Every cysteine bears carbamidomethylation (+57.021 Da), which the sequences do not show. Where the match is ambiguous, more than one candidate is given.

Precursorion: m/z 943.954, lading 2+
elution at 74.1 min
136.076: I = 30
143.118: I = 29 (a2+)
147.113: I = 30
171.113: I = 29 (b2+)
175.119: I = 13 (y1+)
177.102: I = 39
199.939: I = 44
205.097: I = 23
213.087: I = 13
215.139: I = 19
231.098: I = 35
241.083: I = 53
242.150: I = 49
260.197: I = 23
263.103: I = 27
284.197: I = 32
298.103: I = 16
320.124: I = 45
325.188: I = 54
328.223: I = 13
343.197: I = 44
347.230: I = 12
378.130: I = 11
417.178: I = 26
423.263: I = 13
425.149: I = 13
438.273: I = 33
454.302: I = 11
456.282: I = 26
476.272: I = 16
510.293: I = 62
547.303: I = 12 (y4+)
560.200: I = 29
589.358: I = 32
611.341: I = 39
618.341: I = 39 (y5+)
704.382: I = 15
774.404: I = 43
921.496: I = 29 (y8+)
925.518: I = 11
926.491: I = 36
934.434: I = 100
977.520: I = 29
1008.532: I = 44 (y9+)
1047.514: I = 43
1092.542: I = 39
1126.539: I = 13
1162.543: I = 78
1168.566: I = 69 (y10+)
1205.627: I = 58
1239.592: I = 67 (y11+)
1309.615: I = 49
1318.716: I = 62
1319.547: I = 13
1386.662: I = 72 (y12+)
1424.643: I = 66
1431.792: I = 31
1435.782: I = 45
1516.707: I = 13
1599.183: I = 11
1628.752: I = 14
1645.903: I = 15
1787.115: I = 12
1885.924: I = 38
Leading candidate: AVNSEFACSGFVAVCIR
How sure: 0.90
Formula: C81H127N23O25S2
Monoisotopic mass: 1885.8815 Da
Intensity explained: 19%
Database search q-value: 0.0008
Protein match: Proline--tRNA ligase (proS, A0A0B7H3D2)
Observed mass: 1885.893 Da
Probably mixed in: IQTIIILDSSVDLESLK [z=2] - y1+ = 147.113, b2+ = 242.150, y2+ = 260.197, b3+ = 343.197, y3+ = 347.230, b4+ = 456.282, y4+ = 476.272, y5+ = 589.358, y6+ = 704.382, y9+ = 977.520, y10+ = 1092.542, y11+ = 1205.627, y12+ = 1318.716, y13+ = 1431.792

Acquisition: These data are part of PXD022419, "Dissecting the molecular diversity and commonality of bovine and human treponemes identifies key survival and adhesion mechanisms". Sample conditions: organism: Treponema phagedenis; material: cell pellet. Protein cleavage by trypsin. Mass spectrometer used: Q Exactive.